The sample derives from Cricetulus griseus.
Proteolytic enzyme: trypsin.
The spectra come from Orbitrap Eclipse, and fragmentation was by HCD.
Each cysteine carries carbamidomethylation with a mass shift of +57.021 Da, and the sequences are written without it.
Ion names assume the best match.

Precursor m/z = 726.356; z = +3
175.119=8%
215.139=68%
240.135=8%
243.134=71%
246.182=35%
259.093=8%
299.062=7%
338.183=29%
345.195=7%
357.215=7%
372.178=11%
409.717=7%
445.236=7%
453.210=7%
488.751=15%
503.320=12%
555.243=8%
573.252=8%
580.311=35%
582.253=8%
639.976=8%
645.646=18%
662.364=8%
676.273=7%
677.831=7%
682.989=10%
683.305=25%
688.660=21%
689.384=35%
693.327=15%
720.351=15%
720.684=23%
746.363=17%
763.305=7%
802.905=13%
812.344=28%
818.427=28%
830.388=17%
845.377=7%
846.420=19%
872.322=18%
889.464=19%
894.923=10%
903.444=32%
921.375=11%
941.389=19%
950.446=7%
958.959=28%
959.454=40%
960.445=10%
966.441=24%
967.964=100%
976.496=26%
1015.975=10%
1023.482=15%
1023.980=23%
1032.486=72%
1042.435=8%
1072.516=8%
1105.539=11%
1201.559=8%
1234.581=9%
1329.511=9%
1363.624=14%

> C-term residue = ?
Lysine [K].

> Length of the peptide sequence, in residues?
Residue count: 19.

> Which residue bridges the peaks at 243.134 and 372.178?
gap=129.044; residue=glutamate (E); residue mass=129.043

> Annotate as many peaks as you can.
m/z 246.182: y2
m/z 503.320: y4
m/z 689.384: y6
m/z 345.195: y6++
m/z 818.427: y7
m/z 409.717: y7++
m/z 889.464: y8
m/z 445.236: y8++
m/z 976.496: y9
m/z 488.751: y9++
m/z 1105.539: y10
m/z 1234.581: y11
m/z 1363.624: y12
m/z 746.363: y13++
m/z 802.905: y14++
m/z 846.420: y15++
m/z 903.444: y16++
m/z 967.964: y17++
m/z 645.646: y17+++
m/z 1032.486: y18++
m/z 688.660: y18+++
m/z 243.134: b2
m/z 372.178: b3
m/z 573.252: b5
m/z 1072.516: b9
m/z 1201.559: b10
m/z 966.441: b17++
m/z 1015.975: b18++
m/z 357.215: y3-H2O
m/z 894.923: y16-NH3++
m/z 958.959: y17-H2O++
m/z 1023.482: y18-H2O++
m/z 1023.980: y18-NH3++
m/z 555.243: b5-H2O
m/z 215.139: a2
m/z 720.351: p-H2O+++
m/z 720.684: p-NH3+++
m/z 259.093: int. EE
m/z 959.454: y17-H2O++ isotope

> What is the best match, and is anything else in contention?
#1 IEENSLKEEESAEGEKEVK (99%)